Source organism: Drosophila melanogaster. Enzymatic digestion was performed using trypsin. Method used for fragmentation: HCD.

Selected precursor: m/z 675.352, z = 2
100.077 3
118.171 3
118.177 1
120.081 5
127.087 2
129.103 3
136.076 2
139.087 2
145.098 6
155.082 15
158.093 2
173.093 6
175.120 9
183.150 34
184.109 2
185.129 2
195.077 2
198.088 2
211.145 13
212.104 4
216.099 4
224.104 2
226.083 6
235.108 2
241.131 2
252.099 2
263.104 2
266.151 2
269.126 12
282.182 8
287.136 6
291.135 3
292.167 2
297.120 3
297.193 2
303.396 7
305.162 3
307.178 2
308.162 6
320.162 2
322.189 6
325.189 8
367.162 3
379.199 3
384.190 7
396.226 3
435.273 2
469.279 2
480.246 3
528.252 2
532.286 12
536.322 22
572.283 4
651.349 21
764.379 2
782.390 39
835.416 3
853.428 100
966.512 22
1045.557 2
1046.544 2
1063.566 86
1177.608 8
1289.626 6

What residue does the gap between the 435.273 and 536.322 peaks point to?
The gap amounts to 101.049; the matching residue is threonine (T) at residue mass 101.048.

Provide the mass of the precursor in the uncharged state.
Take the m/z, subtract 1.00728, multiply what remains by 2, and you get 1348.689 Da.

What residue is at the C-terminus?
Arginine, i.e. R.

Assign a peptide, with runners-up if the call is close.
ATNPIAMDTIFR - secure

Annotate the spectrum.
175.12: y_1 +R; 322.19: y_2 +F; 435.27: y_3 +I; 536.32: y_4 +T; 651.35: y_5 +D; 782.39: y_6 +M; 853.43: y_7 +A; 966.51: y_8 +I; 1063.57: y_9 +P; 532.29: y_9^2+; 1177.61: y_10 +N; 173.09: b_2 +AT; 287.14: b_3 +N; 384.19: b_4 +P; 158.09: y_1-NH3; 305.16: y_2-NH3; 764.38: y_6-H2O; 835.42: y_7-H2O; 1045.56: y_9-H2O; 1046.54: y_9-NH3; 155.08: b_2-H2O; 269.13: b_3-H2O; 367.16: b_4-NH3; 480.25: b_5-NH3; 145.10: a_2; 183.15: internal-PI-CO; 184.11: internal-NP-CO; 185.13: internal-IA; 198.09: internal-TN-H2O; 211.15: internal-PI; 212.10: internal-NP; 216.10: internal-TN; 282.18: internal-PIA; 325.19: internal-NPI; 396.23: internal-NPIA; 528.25: internal-PIAMD; 120.08: imm(F)

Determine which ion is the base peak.
What appears at m/z 853.428 is y_7, namely the last 7 residues (AMDTIFR), charge 1+.

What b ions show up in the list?
b2, b3 and b4.

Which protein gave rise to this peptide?
Phosphoenolpyruvate carboxykinase [GTP] (Pepck2, Q7JXB5), residues 360 to 371.

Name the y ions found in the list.
y1, y2, y3, y4, y5, y6, y7, y8, y9 and y10.